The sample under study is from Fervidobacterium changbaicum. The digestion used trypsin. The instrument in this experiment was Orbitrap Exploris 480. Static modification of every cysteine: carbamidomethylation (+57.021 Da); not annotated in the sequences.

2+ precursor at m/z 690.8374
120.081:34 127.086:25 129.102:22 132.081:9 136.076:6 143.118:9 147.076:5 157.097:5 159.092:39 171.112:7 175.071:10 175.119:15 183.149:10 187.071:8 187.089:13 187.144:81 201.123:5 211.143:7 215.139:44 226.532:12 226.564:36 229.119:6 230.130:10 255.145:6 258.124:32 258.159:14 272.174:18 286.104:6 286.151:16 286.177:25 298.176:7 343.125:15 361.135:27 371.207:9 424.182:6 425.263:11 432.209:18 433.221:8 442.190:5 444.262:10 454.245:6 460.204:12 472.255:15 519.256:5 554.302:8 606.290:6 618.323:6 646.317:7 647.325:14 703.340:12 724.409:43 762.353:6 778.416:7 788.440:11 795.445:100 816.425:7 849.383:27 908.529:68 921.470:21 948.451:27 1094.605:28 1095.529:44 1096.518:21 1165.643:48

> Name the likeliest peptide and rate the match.
VWFVSDNFNPR, probability 99%

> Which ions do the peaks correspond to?
y1 175.12
y2 272.17
y5 647.33
y6 762.35
y7 849.38
y8 948.45
y9 1095.53
b2 286.15
b3 433.22
y2-NH3 255.15
a2 258.16
imm. F 120.08
imm. W 159.09

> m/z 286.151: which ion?
The ion observed at m/z 286.151 is b2. It represents the first 2 residues (VW), charge 1+.

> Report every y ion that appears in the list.
y1, y2, y5, y6, y7, y8 and y9.

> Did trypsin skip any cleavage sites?
No missed cleavages.

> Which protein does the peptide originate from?
tRNA pseudouridine synthase A (truA, A0ABX5QPR5), residues 93 to 103.